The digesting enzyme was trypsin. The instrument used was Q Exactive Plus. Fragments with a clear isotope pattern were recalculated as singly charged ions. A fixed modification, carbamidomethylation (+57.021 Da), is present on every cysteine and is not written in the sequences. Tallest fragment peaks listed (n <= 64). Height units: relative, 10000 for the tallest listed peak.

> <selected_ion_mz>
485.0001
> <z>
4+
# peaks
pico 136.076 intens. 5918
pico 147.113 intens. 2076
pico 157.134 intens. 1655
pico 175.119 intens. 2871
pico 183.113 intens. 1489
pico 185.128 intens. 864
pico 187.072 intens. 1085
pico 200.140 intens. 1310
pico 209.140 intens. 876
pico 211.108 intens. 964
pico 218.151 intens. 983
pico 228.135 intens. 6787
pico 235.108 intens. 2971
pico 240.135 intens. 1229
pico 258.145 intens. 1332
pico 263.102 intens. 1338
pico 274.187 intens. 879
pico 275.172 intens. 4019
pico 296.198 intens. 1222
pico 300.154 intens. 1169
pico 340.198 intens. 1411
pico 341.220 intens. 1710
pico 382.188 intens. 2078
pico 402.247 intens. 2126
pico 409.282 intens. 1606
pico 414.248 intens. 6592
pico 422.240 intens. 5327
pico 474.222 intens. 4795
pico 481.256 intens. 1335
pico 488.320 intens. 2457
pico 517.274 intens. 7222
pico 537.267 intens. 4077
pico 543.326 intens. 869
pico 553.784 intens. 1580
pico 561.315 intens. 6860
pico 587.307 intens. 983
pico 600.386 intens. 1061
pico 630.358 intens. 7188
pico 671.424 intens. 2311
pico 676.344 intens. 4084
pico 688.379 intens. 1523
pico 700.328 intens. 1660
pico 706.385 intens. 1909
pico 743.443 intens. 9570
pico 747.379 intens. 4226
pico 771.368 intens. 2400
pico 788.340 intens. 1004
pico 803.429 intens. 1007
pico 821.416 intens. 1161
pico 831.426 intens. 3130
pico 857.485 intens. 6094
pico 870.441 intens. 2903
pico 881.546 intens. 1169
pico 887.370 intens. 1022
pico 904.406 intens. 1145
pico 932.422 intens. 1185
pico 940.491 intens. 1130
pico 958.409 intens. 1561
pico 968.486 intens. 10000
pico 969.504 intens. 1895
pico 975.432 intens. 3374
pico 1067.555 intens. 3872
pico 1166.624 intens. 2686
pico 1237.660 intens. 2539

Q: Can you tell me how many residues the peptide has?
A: Peptide length = 17 residues.

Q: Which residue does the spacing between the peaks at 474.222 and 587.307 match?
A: The difference is 113.085, which corresponds to leucine or isoleucine (L/I), residue mass 113.084.

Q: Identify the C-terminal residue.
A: Lysine, written K.

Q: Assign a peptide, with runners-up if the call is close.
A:
1) KESELPFHVVAYDFGAK, 0.99

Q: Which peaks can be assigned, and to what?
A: 147.113 = y1; 218.151 = y2; 275.172 = y3; 422.240 = y4; 537.267 = y5; 700.328 = y6; 771.368 = y7; 870.441 = y8; 969.504 = y9; 553.784 = y10^2; 258.145 = b2; 474.222 = b4; 587.307 = b5; 831.426 = b7; 968.486 = b8; 1067.555 = b9; 1166.624 = b10; 1237.660 = b11; 200.140 = y2-18; 240.135 = b2-18; 803.429 = a7; 940.491 = a8; 382.188 = internal PFH; 481.256 = internal PFHV; 136.076 = imm. Y

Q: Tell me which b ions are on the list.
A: b2, b4, b5, b7, b8, b9, b10 and b11.

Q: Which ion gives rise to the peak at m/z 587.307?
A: Ion: b5. m/z: 587.307. Corresponds to the first 5 residues (KESEL), charge 1+.

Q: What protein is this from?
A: Carbamoyl phosphate synthase small chain (carA, A0A330G6S4), residues 186 to 202 (not unique: other genes encoding it, 1).